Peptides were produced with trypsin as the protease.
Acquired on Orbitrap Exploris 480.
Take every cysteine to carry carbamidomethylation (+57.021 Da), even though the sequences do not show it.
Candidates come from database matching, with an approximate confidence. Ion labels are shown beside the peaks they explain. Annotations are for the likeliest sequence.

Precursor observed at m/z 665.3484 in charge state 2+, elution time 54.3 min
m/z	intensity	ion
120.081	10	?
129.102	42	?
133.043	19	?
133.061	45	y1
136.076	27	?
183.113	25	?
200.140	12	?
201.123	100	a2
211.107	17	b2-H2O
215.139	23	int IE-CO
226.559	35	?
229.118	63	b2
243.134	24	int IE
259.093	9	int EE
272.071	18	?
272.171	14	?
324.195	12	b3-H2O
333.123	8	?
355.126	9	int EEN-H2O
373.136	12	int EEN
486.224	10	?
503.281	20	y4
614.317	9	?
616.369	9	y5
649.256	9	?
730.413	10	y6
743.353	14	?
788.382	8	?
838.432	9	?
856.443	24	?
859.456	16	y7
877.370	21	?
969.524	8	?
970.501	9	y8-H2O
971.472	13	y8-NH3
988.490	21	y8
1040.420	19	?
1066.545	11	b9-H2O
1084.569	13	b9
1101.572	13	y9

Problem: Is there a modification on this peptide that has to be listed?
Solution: None.

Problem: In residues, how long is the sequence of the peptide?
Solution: Residues: 11.

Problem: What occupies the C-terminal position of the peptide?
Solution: N = asparagine.

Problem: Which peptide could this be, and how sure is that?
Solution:
1) EVIEENLKELN [99%]

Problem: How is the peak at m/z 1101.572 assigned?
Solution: m/z 1101.572 is assigned as y9, that is, the last 9 residues (IEENLKELN), charge 1+.